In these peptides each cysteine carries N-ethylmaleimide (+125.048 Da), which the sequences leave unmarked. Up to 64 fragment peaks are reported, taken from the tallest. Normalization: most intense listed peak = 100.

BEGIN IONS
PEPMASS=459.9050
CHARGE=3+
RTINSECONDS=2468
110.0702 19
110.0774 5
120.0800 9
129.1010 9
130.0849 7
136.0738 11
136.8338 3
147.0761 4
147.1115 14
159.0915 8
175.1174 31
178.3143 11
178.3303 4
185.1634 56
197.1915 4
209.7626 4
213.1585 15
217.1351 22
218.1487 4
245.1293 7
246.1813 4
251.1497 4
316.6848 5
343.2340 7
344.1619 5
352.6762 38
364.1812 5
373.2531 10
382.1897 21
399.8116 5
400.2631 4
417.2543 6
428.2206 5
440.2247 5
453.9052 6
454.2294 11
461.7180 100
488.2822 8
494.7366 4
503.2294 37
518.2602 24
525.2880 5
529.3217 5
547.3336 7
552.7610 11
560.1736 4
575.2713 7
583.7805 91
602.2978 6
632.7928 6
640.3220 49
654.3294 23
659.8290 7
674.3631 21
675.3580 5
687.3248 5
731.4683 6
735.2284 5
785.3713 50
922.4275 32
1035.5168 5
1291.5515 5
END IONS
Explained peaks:
- 120.08: F immonium
- 159.09: W immonium
- 175.12: y1+
- 344.16: b5-NH3++
- 352.68: b5++
- 373.25: y3+
- 453.91: parent-H2O+++
- 454.23: parent-NH3+++
- 488.28: y4+
- 503.23: b7++
- 552.76: b8++
- 602.30: b9++
- 674.36: y5+
- 687.32: b5-NH3+
Candidate: RFREDWDVVR
Match probability: 98%
Mods: none; Theoretical neutral mass: 1376.6949 Da; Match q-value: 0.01; Taxon: Rhodotorula toruloides; Observed mass: 1376.693 Da; Stretches of unproven order: R1-D5

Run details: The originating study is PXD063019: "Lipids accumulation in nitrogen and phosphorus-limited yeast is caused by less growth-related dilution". Species listed for the study: Yarrowia lipolytica and Rhodotorula toruloides. Sample details: strain: IFO0880; material: cells; method: label-free data-dependent acquisition, Orbitrap Fusion Lumos. The enzyme used for digestion was trypsin. The experiment used HCD for fragmentation.